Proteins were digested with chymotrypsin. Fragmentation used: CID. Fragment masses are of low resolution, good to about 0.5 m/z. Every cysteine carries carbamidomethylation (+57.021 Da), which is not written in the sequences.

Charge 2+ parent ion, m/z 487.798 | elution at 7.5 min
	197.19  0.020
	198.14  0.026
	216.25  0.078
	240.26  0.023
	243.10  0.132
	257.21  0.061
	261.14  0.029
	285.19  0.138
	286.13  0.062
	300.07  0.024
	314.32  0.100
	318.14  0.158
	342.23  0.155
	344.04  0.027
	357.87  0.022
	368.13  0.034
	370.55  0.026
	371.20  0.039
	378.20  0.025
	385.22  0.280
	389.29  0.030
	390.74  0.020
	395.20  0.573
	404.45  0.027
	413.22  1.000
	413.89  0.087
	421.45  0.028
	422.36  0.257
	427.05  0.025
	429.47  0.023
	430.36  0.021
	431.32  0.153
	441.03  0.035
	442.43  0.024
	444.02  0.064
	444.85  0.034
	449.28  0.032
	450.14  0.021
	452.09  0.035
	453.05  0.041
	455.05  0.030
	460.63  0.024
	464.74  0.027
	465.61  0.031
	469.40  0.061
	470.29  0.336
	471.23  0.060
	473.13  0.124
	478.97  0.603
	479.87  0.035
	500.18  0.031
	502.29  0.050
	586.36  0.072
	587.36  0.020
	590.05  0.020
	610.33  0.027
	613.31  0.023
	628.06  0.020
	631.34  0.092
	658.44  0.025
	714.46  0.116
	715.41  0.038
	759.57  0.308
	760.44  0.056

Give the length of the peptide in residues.
Number of residues: 8.

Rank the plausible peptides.
SKKELKEL, 99%

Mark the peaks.
198.14 b2-H2O, 216.25 b2, 243.10 y2-H2O, 261.14 y2, 389.29 y3, 422.36 b7^2+, 473.13 b4, 478.97 precursor-H2O^2+, 502.29 y4, 586.36 b5, 587.36 b5 isotope, 613.31 y5-H2O, 631.34 y5, 714.46 b6, 715.41 b6 isotope, 759.57 y6, 760.44 y6 isotope

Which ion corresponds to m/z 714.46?
At m/z 714.46: b6, corresponding to the first 6 residues (SKKELK), charge 1+.

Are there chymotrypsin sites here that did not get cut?
The enzyme failed to cut after L5, giving a count of 1.